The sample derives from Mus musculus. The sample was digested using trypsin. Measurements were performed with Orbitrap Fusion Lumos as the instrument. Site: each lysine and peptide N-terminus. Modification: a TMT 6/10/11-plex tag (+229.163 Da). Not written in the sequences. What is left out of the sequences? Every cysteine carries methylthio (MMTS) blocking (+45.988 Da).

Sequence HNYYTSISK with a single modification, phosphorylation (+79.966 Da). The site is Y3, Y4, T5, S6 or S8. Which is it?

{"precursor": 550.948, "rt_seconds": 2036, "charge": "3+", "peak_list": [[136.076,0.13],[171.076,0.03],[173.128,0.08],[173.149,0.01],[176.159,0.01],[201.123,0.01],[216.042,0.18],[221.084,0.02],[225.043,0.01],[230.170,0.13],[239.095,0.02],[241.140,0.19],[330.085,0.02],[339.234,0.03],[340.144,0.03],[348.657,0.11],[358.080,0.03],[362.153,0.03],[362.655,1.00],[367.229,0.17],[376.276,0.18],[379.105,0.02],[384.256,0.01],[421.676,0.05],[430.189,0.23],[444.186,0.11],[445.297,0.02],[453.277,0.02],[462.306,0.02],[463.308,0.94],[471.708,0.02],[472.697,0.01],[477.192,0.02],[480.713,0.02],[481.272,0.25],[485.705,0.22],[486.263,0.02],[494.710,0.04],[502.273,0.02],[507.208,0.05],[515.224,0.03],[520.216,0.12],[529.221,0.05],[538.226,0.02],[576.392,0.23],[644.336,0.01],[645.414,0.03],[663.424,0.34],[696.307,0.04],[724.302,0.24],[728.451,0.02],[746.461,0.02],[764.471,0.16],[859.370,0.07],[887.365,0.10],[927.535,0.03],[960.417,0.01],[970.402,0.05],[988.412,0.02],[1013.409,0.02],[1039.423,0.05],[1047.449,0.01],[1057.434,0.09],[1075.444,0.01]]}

Judged by b3++ at 362.655, b3 at 724.302 and y6 at 927.535, the fit is to Y3 and not to Y4. Agreement with b3++ at 362.655, b3 at 724.302 and y5 at 764.471 is found for Y3 but not for T5. Y3 fits b3++ at 362.655, y4 at 663.424 and b3 at 724.302; the alternative, S6, fails to. The position is Y3, as in HNY(ph)YTSISK.

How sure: secure
Peak assignments: 136.08 = Imm-Y, 173.13 = int(SI-CO), 201.12 = int(SI), 216.04 = Imm-Y(ph), 230.17 = whole tag, 241.14 = b2++, 330.09 = int(NY(ph)-CO), 339.23 = a1, 358.08 = int(NY(ph)), 362.66 = b3++, 367.23 = b1, 376.28 = y1, 444.19 = b4++, 445.30 = y2-H2O, 453.28 = a2, 463.31 = y2, 481.27 = b2, 485.71 = b5-H2O++, 494.71 = b5++, 529.22 = b6-H2O++, 538.23 = b6++, 576.39 = y3, 645.41 = y4-H2O, 663.42 = y4, 696.31 = a3, 724.30 = b3, 746.46 = y5-H2O, 764.47 = y5, 859.37 = a4, 887.37 = b4, 927.54 = y6, 960.42 = a5, 970.40 = b5-H2O, 988.41 = b5, 1047.45 = a6, 1057.43 = b6-H2O, 1075.44 = b6